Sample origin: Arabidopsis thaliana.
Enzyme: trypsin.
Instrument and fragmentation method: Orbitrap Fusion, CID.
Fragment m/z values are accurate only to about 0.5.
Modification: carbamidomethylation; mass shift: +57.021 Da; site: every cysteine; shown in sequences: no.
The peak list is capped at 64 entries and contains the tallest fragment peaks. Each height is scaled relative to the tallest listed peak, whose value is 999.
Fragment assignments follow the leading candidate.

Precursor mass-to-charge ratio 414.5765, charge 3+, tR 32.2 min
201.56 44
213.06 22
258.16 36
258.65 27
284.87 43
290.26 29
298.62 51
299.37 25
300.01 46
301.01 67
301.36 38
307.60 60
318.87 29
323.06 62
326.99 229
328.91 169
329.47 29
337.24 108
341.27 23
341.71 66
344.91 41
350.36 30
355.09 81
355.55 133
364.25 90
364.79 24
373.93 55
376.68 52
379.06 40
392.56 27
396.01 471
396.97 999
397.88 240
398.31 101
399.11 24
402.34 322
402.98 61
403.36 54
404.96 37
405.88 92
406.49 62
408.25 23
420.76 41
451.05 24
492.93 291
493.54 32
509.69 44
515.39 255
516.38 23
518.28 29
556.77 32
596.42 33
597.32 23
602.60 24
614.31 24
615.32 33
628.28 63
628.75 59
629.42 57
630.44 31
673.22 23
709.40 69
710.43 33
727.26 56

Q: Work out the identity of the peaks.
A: y(4)+ = 402.34; y(9)++ = 492.93; y(5)+ = 515.39; b(6)-H2O++ = 355.55; b(6)++ = 364.25; b(5)+ = 614.31; y(5)+ iso1 = 516.38

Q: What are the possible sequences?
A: EKNELILPASK 0.99

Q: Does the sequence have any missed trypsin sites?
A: The count is 1, after K2.